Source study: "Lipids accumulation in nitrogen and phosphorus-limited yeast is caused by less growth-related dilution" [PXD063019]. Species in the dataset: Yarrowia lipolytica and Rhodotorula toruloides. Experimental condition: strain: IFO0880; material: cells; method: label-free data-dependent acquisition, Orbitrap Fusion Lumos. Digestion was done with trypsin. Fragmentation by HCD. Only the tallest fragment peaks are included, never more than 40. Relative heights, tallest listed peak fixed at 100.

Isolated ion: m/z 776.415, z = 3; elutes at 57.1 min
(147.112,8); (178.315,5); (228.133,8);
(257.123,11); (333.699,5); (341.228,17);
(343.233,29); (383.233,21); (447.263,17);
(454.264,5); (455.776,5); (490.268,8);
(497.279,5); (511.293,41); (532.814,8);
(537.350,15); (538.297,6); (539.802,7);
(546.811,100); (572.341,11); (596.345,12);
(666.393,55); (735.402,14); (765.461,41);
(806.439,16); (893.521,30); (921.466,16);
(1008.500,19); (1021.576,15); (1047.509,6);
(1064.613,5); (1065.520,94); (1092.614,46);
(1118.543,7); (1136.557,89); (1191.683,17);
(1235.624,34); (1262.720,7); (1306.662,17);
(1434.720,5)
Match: RALPVEVQQAVAGSDAYTQPVK (firm)
Modifications: none; Chemical formula: C102H167N29O33; Theoretical neutral mass: 2326.2281 Da; Bonds covered: 16 of 21; Order not shown by the fragments: R1-L3, P4-V5, T18-Q19, P20-V21
Fragment assignments: 147.112 -> y1, 343.233 -> y3, 572.341 -> y5, 735.402 -> y6, 806.439 -> y7, 921.466 -> y8, 1008.500 -> y9, 1065.520 -> y10, 1136.557 -> y11, 1235.624 -> y12, 1306.662 -> y13, 1434.720 -> y14, 341.228 -> b3, 537.350 -> b5, 666.393 -> b6, 333.699 -> b6^2, 765.461 -> b7, 383.233 -> b7^2, 893.521 -> b8, 447.263 -> b8^2, 1021.576 -> b9, 511.293 -> b9^2, 1092.614 -> b10, 546.811 -> b10^2, 1191.683 -> b11, 596.345 -> b11^2, 1262.720 -> b12, 454.264 -> y4-NH3, 1047.509 -> y10-H2O, 1118.543 -> y11-H2O, 538.297 -> b10-NH3^2, 1064.613 -> a10, 228.133 -> int VQ, 257.123 -> int QQ